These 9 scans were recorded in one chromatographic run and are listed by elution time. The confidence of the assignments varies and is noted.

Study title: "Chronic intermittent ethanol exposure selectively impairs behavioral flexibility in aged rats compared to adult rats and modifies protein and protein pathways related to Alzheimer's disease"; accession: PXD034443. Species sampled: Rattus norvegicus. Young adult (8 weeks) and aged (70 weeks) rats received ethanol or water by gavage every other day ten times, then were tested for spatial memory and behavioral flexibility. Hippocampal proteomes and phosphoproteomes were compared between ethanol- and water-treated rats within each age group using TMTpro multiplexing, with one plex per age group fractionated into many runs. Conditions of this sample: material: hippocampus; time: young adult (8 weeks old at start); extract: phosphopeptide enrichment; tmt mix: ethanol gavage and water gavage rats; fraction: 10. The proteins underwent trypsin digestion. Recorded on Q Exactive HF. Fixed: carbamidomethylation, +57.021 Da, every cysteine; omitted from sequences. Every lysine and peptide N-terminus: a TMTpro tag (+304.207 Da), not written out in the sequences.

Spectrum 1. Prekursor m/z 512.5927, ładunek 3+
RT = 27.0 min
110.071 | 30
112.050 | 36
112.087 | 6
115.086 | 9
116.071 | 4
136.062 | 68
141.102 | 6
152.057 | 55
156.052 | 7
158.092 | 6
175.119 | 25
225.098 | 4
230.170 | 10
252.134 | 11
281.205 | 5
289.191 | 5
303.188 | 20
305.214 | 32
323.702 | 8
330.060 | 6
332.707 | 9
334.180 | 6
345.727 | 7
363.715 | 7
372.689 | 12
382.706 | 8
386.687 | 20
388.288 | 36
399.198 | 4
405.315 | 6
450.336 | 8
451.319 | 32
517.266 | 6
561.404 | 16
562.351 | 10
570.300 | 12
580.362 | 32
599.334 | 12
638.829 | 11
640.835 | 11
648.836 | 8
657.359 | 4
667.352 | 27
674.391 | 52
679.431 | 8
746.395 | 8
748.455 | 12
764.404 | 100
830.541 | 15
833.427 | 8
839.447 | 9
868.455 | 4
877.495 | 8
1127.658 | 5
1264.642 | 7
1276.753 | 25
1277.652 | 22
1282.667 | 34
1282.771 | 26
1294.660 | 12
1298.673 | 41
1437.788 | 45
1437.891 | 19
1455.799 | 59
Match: GSRS(+79.97)PPGPPGSR
Probability correct: 75%
What each peak is: y1 = 175.12 | y6 = 570.30 | y7 = 667.35 | y7^2 = 334.18 | y8 = 764.40 | y8^2 = 382.71 | b3^2 = 303.19 | b4^2 = 386.69 | y1-NH3 = 158.09 | y4-NH3 = 399.20 | y8-H2O = 746.40 | y9-H3PO4 = 833.43 | b4-H3PO4 = 674.39 | internal-PPG = 252.13 | imm R-NH3 = 112.09 | cleaved tag = 305.21

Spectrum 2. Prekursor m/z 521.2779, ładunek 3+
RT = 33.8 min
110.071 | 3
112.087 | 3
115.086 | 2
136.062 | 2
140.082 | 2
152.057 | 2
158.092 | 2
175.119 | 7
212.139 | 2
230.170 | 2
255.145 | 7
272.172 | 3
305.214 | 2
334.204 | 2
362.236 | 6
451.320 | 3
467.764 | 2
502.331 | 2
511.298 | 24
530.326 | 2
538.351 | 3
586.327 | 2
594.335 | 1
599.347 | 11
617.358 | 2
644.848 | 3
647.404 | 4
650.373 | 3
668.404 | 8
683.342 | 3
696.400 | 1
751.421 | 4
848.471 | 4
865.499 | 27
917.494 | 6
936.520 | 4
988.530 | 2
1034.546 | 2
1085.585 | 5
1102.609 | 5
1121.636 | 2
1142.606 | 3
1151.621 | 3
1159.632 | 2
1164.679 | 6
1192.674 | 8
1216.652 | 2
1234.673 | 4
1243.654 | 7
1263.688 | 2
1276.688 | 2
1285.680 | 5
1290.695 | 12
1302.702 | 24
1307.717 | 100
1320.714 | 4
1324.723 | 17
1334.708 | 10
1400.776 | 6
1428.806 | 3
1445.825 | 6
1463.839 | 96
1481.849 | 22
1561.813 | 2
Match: GPAS(+79.97)PTRPAAPR
Probability correct: 99%
Share of listed intensity explained: 25%
What each peak is: y1 = 175.12 | y2 = 272.17 | y5 = 511.30 | y6^2 = 334.20 | y8 = 865.50 | b1 = 362.24 | b3 = 530.33 | y1-NH3 = 158.09 | y2-NH3 = 255.15 | y6-NH3 = 650.37 | y7-NH3 = 751.42 | y8-NH3 = 848.47 | y9-H3PO4^2 = 467.76 | y11-H3PO4 = 1102.61 | b4-H3PO4 = 599.35 | b5-H3PO4 = 696.40 | b9-H3PO4 = 1121.64 | b10-H3PO4 = 1192.67 | a3 = 502.33 | p = 1561.81 | internal-PTRPAA = 594.34 | imm R-NH3 = 112.09 | cleaved tag = 305.21

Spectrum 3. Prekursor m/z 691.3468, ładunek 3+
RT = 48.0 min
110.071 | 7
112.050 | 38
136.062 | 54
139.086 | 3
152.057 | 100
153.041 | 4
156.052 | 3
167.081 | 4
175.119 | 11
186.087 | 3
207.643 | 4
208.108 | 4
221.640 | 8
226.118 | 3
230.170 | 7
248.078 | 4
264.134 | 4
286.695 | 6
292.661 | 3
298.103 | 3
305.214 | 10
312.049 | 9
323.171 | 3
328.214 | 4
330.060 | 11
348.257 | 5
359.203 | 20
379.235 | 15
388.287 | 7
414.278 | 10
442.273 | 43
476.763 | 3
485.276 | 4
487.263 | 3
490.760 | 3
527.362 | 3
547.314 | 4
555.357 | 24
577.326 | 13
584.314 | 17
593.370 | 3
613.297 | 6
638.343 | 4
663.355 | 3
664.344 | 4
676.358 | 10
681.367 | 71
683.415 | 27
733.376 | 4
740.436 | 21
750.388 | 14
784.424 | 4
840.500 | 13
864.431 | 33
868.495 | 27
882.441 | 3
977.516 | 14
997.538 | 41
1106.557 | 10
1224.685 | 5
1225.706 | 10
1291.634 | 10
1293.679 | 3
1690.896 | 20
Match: HLQGQELNS(+79.97)PPQPSR
Probability correct: 99%
Share of listed intensity explained: 55%
Termini: one end was not made by the enzyme
What each peak is: y1 = 175.12 | y3 = 359.20 | y4 = 487.26 | y5 = 584.31 | y5^2 = 292.66 | y6 = 681.37 | b1 = 442.27 | b1^2 = 221.64 | b2 = 555.36 | b3 = 683.42 | b4 = 740.44 | b5 = 868.50 | b6 = 997.54 | y6-H2O = 663.36 | y6-NH3 = 664.34 | y7-H3PO4 = 750.39 | y8-H3PO4 = 864.43 | y9-H3PO4 = 977.52 | y10-H3PO4 = 1106.56 | y12-H3PO4 = 1291.63 | b6-NH3^2 = 490.76 | b9-H3PO4 = 1293.68 | a1 = 414.28 | a2 = 527.36 | a5 = 840.50 | internal-QG = 186.09 | internal-PQ = 226.12 | internal-PPQ = 323.17 | imm H = 110.07 | cleaved tag = 305.21

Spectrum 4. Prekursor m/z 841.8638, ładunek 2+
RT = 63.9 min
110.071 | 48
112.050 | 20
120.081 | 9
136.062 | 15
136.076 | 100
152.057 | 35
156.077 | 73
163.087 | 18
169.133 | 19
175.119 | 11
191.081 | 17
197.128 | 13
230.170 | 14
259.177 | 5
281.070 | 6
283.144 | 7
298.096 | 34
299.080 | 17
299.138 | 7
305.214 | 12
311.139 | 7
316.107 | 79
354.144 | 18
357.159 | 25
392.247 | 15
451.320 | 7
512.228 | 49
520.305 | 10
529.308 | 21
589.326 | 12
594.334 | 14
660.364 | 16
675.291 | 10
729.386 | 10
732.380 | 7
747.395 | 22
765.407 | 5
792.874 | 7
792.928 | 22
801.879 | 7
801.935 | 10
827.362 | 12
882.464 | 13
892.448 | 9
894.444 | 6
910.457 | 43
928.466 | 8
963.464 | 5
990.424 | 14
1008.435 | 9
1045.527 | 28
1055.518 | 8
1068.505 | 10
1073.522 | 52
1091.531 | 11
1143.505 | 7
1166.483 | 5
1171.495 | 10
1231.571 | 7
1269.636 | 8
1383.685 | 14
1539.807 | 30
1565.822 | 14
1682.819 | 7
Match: SQS(+79.97)ASYYPVCH
Probability correct: 99%
Share of listed intensity explained: 59%
Termini: one end was not made by the enzyme
What each peak is: y1 = 156.08 | y2 = 316.11 | y4 = 512.23 | y5 = 675.29 | b1 = 392.25 | b2 = 520.31 | b6 = 1008.44 | b7 = 1171.50 | y2-H2O = 298.10 | b3-H3PO4 = 589.33 | b4-H3PO4 = 660.36 | b5-H3PO4 = 747.40 | b5-H2O = 827.36 | b6-H3PO4 = 910.46 | b6-H2O = 990.42 | b7-H3PO4 = 1073.52 | b9-H3PO4 = 1269.64 | a7 = 1143.51 | p-H3PO4^2 = 792.87 | internal-PV-CO = 169.13 | internal-PV = 197.13 | internal-PVC = 357.16 | imm H = 110.07 | imm Y = 136.08 | cleaved tag = 305.21

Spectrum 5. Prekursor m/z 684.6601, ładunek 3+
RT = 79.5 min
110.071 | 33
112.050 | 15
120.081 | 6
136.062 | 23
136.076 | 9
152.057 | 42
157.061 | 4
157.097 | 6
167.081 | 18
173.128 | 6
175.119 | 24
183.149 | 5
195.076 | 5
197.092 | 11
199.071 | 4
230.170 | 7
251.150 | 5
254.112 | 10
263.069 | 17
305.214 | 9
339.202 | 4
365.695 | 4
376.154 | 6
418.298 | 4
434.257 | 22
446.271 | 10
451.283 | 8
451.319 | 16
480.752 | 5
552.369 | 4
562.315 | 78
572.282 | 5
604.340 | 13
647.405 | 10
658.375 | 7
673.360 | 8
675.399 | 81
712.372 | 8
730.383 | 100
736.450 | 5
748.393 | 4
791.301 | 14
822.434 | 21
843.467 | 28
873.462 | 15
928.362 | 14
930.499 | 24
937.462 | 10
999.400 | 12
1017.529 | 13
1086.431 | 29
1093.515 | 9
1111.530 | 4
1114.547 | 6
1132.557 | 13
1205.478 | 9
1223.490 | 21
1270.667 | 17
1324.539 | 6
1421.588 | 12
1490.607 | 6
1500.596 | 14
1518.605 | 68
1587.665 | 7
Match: EQLM(+15.99)N(+0.98)SSLGS(+79.97)GTASLR
Probability correct: 90%
Share of listed intensity explained: 51%
What each peak is: y1 = 175.12 | y4 = 446.27 | y6 = 604.34 | b1 = 434.26 | b2 = 562.32 | b3 = 675.40 | b4 = 822.43 | b5 = 937.46 | b7 = 1111.53 | y7-H3PO4 = 673.36 | y8-H3PO4 = 730.38 | y8-H3PO4^2 = 365.70 | y9-H3PO4 = 843.47 | y10-H3PO4 = 930.50 | y11-H3PO4 = 1017.53 | y12-H3PO4 = 1132.56 | b3-NH3 = 658.38 | b5-CH4SO = 873.46 | b7-H2O = 1093.52 | a3 = 647.41 | internal-M(+15.99)N(+0.98) = 263.07 | internal-LM(+15.99)N(+0.98) = 376.15 | cleaved tag = 305.21

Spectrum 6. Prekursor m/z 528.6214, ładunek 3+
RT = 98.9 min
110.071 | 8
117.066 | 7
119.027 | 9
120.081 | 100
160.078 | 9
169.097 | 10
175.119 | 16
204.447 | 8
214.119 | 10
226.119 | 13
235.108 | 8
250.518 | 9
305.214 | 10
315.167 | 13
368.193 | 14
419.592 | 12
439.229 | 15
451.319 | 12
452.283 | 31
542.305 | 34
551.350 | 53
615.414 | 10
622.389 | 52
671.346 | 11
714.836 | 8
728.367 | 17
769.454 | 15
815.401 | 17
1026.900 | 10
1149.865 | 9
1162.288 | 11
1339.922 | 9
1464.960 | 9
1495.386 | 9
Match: FVAFSGEGQS(-18.01)LR
Probability correct: 85%
Share of listed intensity explained: 64%
What each peak is: y1 = 175.12 | y5 = 542.31 | y6 = 671.35 | y7 = 728.37 | y8 = 815.40 | b1 = 452.28 | b2 = 551.35 | b3 = 622.39 | b4 = 769.45 | internal-FS = 235.11 | internal-GQS(-18.01)L = 368.19 | imm F = 120.08 | cleaved tag = 305.21

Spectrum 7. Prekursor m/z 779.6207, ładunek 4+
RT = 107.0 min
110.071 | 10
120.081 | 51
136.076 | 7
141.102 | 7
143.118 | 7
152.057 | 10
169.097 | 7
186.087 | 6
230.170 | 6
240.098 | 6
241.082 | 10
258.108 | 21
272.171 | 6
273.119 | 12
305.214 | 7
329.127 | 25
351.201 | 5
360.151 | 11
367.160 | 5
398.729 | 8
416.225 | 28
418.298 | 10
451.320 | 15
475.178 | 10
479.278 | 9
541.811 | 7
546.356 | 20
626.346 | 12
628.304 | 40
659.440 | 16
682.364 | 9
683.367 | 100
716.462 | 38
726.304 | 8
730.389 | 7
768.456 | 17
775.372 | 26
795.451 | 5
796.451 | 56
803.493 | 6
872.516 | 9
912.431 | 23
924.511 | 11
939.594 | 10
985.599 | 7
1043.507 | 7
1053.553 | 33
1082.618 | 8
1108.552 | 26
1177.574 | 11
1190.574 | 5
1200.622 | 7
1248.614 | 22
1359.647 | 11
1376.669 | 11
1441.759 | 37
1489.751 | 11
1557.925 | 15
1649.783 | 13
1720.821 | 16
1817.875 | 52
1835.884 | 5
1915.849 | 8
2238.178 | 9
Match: SSFGIQEFPACIQAS(+79.97)PVHFPN(+0.98)GSPR
Probability correct: 70%
What each peak is: y2 = 272.17 | y4 = 416.23 | y6 = 628.30 | y7 = 775.37 | y8 = 912.43 | y10 = 1108.55 | y17 = 1915.85 | b2 = 479.28 | b3 = 626.35 | b4 = 683.37 | b5 = 796.45 | b6 = 924.51 | b7 = 1053.55 | b8 = 1200.62 | y11-H3PO4 = 1177.57 | y12-H3PO4 = 1248.61 | y13-H3PO4 = 1376.67 | y14-H3PO4 = 1489.75 | y15-H3PO4 = 1649.78 | y16-H3PO4 = 1720.82 | y17-H3PO4 = 1817.88 | a5 = 768.46 | internal-PA-CO = 141.10 | internal-PA = 169.10 | internal-QE-H2O = 240.10 | internal-QE = 258.11 | internal-PAC = 329.13 | imm H = 110.07 | imm F = 120.08 | cleaved tag = 305.21

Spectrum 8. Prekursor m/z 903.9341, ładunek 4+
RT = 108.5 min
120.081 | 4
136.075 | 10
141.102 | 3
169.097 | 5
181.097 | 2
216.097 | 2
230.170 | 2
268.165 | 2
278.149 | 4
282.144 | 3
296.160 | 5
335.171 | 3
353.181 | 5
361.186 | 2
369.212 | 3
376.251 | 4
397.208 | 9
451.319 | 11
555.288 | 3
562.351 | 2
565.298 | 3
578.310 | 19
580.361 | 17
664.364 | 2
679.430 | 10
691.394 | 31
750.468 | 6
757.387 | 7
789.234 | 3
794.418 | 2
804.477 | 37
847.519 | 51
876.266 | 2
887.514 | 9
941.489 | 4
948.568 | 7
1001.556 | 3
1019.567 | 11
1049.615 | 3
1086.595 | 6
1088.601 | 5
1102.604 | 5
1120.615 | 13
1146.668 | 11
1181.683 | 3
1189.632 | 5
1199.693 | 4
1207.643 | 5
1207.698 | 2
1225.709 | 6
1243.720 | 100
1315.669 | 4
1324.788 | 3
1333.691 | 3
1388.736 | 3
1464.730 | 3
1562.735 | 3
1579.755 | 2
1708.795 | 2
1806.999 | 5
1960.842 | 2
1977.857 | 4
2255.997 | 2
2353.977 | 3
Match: ASDILTNTSGS(+79.97)MDEGDDYLPPTTPAVEK
Probability correct: 95%
Lower-ranked matches: ASDILTNTS(+79.97)GSMDEGDDYLPPTTPAVEK [5%]
Share of listed intensity explained: 82%
Termini: one end was not made by the enzyme
What each peak is for the leading candidate: y1 = 451.32 | y2 = 580.36 | y3 = 679.43 | y4 = 750.47 | y5 = 847.52 | y6 = 948.57 | y7 = 1049.62 | y8 = 1146.67 | y9 = 1243.72 | b1 = 376.25 | b3 = 578.31 | b4 = 691.39 | b5 = 804.48 | b7 = 1019.57 | b8 = 1120.62 | b9 = 1207.64 | y2-H2O = 562.35 | y9-H2O = 1225.71 | b6-H2O = 887.51 | b7-H2O = 1001.56 | b8-H2O = 1102.60 | b9-H2O = 1189.63 | b11-H3PO4 = 1333.69 | b12-H3PO4 = 1464.73 | b13-H3PO4 = 1579.76 | b14-H3PO4 = 1708.80 | internal-PA-CO = 141.10 | internal-PA = 169.10 | internal-TN = 216.10 | internal-PAV = 268.17 | internal-PPT-H2O = 278.15 | internal-PPT = 296.16 | internal-TPAV = 369.21 | internal-PPTT = 397.21 | internal-PPTTPA = 565.30 | imm Y = 136.08

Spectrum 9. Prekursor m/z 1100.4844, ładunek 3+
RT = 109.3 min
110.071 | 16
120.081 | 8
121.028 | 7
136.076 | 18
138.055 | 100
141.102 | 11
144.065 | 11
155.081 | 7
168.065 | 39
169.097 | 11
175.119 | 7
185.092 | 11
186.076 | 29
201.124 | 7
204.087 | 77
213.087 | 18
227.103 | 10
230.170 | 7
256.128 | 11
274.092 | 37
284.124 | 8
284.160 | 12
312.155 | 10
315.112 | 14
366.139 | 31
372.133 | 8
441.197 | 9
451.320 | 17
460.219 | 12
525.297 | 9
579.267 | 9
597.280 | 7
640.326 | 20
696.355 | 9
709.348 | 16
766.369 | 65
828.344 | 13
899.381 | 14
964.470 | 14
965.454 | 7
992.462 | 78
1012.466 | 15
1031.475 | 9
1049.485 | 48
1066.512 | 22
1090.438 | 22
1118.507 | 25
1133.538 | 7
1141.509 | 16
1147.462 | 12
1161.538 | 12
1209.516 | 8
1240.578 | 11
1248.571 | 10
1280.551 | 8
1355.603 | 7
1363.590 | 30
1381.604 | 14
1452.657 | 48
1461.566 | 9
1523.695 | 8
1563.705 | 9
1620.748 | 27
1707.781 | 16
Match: GYDS(+79.97)GPEGCATISPAPDVELAACHPASW
Probability correct: 99%
Share of listed intensity explained: 54%
Termini: one end was not made by the enzyme
What each peak is: y4 = 460.22 | y5 = 597.28 | y7 = 828.34 | y8 = 899.38 | y9 = 1012.47 | y10 = 1141.51 | y11 = 1240.58 | y12 = 1355.60 | y13 = 1452.66 | y14 = 1523.70 | y15 = 1620.75 | y16 = 1707.78 | b2 = 525.30 | b3 = 640.33 | b7 = 1090.44 | b8 = 1147.46 | y5-H2O = 579.27 | b4-H3PO4 = 709.35 | b5-H3PO4 = 766.37 | b7-H3PO4 = 992.46 | b8-H3PO4 = 1049.49 | b9-H3PO4 = 1209.52 | b10-H3PO4 = 1280.55 | b11-H3PO4 = 1381.60 | b11-H2O = 1461.57 | internal-PA-CO = 141.10 | internal-GP = 155.08 | internal-PA = 169.10 | internal-SP = 185.09 | internal-IS = 201.12 | internal-PD = 213.09 | internal-PE = 227.10 | internal-SPA = 256.13 | internal-GPE = 284.12 | internal-PDV = 312.16 | internal-PDVE = 441.20 | imm H = 110.07 | imm Y = 136.08